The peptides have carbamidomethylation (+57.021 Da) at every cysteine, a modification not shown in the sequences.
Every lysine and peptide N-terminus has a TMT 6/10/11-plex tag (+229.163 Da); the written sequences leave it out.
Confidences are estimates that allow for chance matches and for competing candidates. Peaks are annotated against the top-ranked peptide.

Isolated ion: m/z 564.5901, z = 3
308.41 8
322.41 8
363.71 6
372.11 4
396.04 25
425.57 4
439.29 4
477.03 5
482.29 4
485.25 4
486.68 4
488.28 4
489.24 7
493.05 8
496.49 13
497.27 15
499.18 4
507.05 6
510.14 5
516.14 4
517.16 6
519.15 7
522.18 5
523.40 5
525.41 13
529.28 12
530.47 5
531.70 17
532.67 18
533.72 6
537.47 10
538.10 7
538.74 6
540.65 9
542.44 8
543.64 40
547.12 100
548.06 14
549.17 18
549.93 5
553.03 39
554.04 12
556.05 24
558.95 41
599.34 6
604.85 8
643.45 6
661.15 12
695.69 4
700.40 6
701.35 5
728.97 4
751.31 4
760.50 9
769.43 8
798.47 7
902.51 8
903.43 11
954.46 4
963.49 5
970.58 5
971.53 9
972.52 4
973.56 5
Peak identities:
m/z 322.41: b3++
m/z 372.11: y3
m/z 396.04: b4++
m/z 485.25: y4
m/z 496.49: b2 or b6++
m/z 525.41: y9++
m/z 547.12: b7++
m/z 558.95: precursor-H2O+++
m/z 599.34: y5
m/z 643.45: b3
m/z 661.15: b9++
m/z 700.40: y6
m/z 902.51: y8
Hits:
  HEFM[+15.9949]SDTNLSEH, probability 98%
Matched intensity: 35% | Cleavages seen: 6 of 11 | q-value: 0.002 | From protein: Dedicator of cytokinesis protein 2 (DOCK2, Q92608) | Protein's organism: Homo sapiens | Precursor neutral mass: 1690.748 Da | Termini: one end was not made by the enzyme | Order not fixed by the main ion series: H1-F3, S5-D6, S10-H12

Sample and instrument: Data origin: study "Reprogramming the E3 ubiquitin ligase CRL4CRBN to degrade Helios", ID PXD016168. Taxon: Homo sapiens. Proteins were proteolysed with trypsin. Acquisition details: instrument Orbitrap Fusion Lumos, fragmentation CID. Expect fragment mass errors of up to 0.5 m/z.